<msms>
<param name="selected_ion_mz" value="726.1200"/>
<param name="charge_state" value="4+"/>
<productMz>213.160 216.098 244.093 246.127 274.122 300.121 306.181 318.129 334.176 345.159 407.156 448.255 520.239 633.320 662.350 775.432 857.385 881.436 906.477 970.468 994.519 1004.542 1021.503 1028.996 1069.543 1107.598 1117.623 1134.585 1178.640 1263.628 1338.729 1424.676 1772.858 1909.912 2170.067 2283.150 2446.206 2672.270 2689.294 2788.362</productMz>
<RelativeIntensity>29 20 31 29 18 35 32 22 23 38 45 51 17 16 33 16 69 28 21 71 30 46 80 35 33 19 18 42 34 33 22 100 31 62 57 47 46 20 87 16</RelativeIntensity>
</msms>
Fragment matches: {"y4": 448.255, "y7 +MYD": 857.385, "y8 +L": 970.468, "y9 +V": 1069.543, "y12 +PEE": 1424.676, "y15 +YGK": 1772.858, "y16 +H": 1909.912, "y17++ +F": 1028.996, "y18 +L": 2170.067, "y19 +L": 2283.150, "y20 +Y": 2446.206, "y22 +NE": 2689.294, "y23 +V": 2788.362, "b2 +LV": 213.160, "y22-NH3": 2672.270, "NE-CO internal": 216.098, "NE internal": 244.093, "NEY internal": 407.156, "NEYL internal": 520.239}
Proposed peptide: LVNEYLLFHYGKPEEVLMYDFGPK
Estimated probability: 0.99
Runners-up: none
Modifications: none
Share of listed intensity explained: 58%
Protein match: Methyltransferase type 11 domain-containing protein (NEMVEDRAFT_v1g178601, A7RJ18)
Position in protein: 40-63
Taxon: Nematostella vectensis
Neutral mass: 2900.451 Da

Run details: Origin (species): Nematostella vectensis. Proteins were proteolysed with trypsin. The mass spectrometer used for acquisition was Q Exactive. The software merged each recognised isotope cluster into one peak at charge 1.